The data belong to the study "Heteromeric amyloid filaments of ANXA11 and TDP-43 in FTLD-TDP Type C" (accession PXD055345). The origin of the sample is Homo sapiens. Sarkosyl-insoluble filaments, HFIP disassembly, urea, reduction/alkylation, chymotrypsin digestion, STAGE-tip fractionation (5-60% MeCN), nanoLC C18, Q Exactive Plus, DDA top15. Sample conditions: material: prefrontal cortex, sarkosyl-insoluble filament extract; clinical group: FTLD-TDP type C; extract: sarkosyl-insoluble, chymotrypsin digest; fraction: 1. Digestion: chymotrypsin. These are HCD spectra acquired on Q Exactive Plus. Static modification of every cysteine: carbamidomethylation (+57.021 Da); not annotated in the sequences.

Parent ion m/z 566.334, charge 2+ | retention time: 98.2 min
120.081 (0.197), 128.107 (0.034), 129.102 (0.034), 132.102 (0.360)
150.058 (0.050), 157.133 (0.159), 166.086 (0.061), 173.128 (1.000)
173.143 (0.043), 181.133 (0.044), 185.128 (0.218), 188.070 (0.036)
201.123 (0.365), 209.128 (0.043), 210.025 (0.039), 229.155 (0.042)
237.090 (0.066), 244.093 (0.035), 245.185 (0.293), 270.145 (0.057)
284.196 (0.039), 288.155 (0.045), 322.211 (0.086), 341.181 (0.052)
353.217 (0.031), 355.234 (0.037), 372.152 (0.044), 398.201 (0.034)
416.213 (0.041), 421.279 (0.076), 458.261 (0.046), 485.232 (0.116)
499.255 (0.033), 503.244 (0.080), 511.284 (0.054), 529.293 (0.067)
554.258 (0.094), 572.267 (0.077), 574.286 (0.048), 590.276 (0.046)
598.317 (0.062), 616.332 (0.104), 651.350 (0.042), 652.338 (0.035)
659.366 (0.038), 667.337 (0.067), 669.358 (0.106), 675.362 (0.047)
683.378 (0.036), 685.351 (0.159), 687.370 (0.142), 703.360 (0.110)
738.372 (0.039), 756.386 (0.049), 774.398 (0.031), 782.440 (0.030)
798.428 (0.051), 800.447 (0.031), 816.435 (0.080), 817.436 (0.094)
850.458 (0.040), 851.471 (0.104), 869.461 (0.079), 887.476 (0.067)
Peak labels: 132.102 y1, 157.133 internal-IA-CO, 173.128 a2, 185.128 internal-IA, 201.123 b2, 245.185 y2, 270.145 b3-H2O, 284.196 internal-GLI, 288.155 b3, 341.181 b4-H2O, 355.234 internal-GLIA, 572.267 b7-H2O, 590.276 b7, 675.362 a8, 685.351 b8-H2O, 703.360 b8, 798.428 b9-H2O, 887.476 b10
Ranked matches:
* SISASSGLIALL, probability 0.95
PTMs: none
Calculated mass: 1130.6547 Da
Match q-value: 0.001
Organism: Homo sapiens
Observed mass: 1130.653 Da
Residues the ladder does not order: S1-I2, A4-G7, I9-A10